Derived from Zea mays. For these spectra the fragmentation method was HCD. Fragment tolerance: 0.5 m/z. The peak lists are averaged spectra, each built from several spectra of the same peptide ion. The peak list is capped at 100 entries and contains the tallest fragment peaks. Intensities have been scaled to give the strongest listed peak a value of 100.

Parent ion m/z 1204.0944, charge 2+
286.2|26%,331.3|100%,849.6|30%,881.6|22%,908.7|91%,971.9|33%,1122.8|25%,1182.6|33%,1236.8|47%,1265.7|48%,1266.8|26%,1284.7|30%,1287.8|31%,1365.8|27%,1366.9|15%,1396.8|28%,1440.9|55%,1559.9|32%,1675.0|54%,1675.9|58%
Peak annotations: 331.3: y3 +ALK, 1287.8: y11, 908.7: b8, 1559.9: b13, 1675.0: b14 +D, 881.6: b15++ +S, 1265.7: b11-H2O, 1675.9: b14 13C
Putative IDs:
1) FAYISLGRPDYFEDSDTVALK, high, 90%
Mods: none | Formula: C111H163N25O35 | Theoretical neutral mass: 2406.1743 Da | Explained intensity: 54% | Order not fixed by the main ion series: F1-R8, P9-D10, Y11-E13, D16-V18, A19-K21